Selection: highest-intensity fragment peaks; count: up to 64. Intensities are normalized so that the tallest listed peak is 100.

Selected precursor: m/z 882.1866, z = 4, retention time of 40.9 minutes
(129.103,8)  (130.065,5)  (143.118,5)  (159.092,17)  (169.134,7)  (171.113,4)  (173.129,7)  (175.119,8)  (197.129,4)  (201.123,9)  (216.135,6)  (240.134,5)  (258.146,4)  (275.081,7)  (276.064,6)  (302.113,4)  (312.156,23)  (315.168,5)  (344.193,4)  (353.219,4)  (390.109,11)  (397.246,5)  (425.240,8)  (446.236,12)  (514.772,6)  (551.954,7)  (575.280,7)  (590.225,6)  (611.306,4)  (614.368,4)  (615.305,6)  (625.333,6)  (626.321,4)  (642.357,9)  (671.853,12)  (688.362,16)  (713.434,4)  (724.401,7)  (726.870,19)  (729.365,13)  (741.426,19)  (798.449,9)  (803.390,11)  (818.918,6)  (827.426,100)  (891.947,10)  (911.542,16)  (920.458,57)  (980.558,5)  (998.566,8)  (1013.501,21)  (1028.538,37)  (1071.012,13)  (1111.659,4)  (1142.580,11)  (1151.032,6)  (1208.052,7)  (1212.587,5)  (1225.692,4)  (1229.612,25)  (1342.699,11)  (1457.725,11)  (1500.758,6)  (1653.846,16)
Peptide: SKQQGLVGISLNC[Carbamidomethyl]DWGEPVDISNPKDLEAAER [very high]
Mods: carbamidomethylation on C13 | Elemental formula: C150H241N43O53S | Explained intensity: 90% | From protein: Lactase-like protein (LCTL, Q6UWM7) | Protein positions: 250-281 | Observed mass: 3524.717 Da | Order taken from the database: S1-K2, Q4-L6, I9-S10, P18-V19, P24-K25, A29-E31
Marked peaks: {"int GL-CO": 143.118, "immonium W": 159.092, "int PV-CO": 169.134, "int GL": 171.113, "int IS-CO": 173.129, "y1": 175.119, "int PV": 197.129, "int IS": 201.123, "b2": 216.135, "int GIS-H2O": 240.134, "int GIS": 258.146, "int NC[Carbamidomethyl]": 275.081, "int C[Carbamidomethyl]D": 276.064, "int DW": 302.113, "int PVD": 312.156, "int SLN": 315.168, "b3": 344.193, "int NC[Carbamidomethyl]D": 390.109, "int PVDI": 425.240, "y4": 446.236, "y9 2+": 514.772, "y15 3+": 551.954, "y5": 575.280, "y11 2+": 615.305, "b6-NH3": 625.333, "b6": 642.357, "y12 2+": 671.853, "y6": 688.362, "a7": 713.434, "b7-NH3": 724.401, "y13 2+": 729.365, "b7": 741.426, "b8": 798.449, "y7": 803.390, "y15-NH3 2+": 818.918, "y15 2+": 827.426, "y16 2+": 891.947, "y17 2+": 920.458, "b10-H2O": 980.558, "b10": 998.566, "y18 2+": 1013.501, "y9": 1028.538, "y19 2+": 1071.012, "b11": 1111.659, "y10": 1142.580, "y20 2+": 1151.032, "y21 2+": 1208.052, "y11-NH3": 1212.587, "b12": 1225.692, "y11": 1229.612, "y12": 1342.699, "y13": 1457.725, "b14": 1500.758, "y15": 1653.846}

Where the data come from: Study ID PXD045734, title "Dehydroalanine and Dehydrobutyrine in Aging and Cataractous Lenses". Taxon: Homo sapiens. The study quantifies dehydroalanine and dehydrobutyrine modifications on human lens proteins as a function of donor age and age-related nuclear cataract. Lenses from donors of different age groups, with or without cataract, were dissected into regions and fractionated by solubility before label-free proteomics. Sample details: material: lens fiber cells; extract: urea-insoluble fraction. Peptides were generated by digestion with trypsin. Precursors were fragmented using HCD; instrument: Q Exactive.